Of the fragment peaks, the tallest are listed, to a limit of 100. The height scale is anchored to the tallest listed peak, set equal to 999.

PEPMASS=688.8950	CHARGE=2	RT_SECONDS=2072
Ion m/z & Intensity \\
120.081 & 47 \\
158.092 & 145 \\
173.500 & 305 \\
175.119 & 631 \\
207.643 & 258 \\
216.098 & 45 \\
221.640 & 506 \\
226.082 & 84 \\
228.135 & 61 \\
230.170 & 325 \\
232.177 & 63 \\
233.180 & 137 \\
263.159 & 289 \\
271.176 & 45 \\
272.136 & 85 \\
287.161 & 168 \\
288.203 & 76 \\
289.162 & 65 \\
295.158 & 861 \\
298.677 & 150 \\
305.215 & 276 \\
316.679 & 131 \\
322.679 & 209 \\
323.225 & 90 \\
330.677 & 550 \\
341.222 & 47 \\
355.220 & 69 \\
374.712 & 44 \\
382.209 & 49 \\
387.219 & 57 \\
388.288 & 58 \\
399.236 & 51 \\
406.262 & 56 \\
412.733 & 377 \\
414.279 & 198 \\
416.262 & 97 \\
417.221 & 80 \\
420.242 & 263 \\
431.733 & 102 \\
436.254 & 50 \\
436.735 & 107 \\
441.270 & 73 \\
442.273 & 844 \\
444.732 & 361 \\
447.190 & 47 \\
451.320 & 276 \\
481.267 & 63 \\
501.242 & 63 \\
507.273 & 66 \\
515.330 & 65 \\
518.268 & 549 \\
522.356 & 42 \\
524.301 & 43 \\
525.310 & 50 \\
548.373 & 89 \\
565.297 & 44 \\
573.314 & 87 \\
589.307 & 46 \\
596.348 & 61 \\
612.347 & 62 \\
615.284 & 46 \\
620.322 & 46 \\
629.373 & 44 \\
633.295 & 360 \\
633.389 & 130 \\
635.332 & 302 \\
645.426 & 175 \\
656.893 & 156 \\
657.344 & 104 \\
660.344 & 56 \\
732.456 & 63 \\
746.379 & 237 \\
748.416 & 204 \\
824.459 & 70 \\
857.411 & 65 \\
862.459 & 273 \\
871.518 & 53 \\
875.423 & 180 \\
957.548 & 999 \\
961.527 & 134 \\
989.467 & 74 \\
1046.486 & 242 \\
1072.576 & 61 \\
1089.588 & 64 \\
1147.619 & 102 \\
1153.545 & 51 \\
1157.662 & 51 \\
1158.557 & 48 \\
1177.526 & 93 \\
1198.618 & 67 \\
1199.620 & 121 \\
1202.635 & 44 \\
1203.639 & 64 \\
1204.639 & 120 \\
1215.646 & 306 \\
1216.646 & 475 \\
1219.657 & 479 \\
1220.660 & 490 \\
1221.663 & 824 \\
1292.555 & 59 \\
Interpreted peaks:
957.55 y8
175.12 y1
635.33 b3
305.22 cleaved tag
862.46 b5
420.24 b1
748.42 b4
158.09 y1-NH3
961.53 b6
416.26 y3
288.20 y2
507.27 b2
515.33 y4
1089.59 b7
612.35 y5-NH3
399.24 y3-NH3
271.18 y2-NH3
629.37 y5
Peptide matches: {"(tmtpro)-DSQLNVQLR": "99%"}
Modifications: a TMTpro tag on the N-terminus | Formula: C52[13C]7H102N16[15N]2O19 | Intensity explained: 21% | Cleavages seen: 8 of 8 | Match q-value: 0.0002 | Residues the ladder does not order: none

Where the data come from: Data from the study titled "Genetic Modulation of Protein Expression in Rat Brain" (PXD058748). The sample under study is from Rattus norvegicus. Experimental condition: material: whole brain. The proteins had been digested by trypsin. Fragment spectra were generated by HCD and measured on Orbitrap Fusion.